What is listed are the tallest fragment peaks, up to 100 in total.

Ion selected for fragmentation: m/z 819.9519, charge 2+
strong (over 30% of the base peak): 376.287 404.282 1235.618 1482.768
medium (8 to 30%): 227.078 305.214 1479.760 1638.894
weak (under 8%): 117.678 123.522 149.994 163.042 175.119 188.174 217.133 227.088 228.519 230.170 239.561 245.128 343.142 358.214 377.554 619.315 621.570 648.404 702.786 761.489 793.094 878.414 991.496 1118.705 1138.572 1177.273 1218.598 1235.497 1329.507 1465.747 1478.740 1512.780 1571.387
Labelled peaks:
175.119 y1
217.133 internal-PF-CO
245.128 internal-PF
305.214 cleaved tag
358.214 internal-PFI
376.287 a1
404.282 b1
619.315 y7
648.404 b3
761.489 b4
878.414 y9
991.496 y10
1138.572 y11
1218.598 y12-NH3
1235.618 y12
1638.894 precursor
Possible sequences:
1. [+304.2071]-VPFIC[+57.0215]VSATGGAR: 99%
Chemical formula: C66[13C]7H120N18[15N]2O20S
Explained intensity: 60%
Cleavages seen: 6 of 12
Residues whose order the peaks leave open: C5-V6, S7-A12

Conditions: The peptides come from proteins digested with trypsin. Instrument used: Orbitrap Exploris 480. Fragment m/z values are singly charged equivalents where a charge could be assigned, and as recorded otherwise.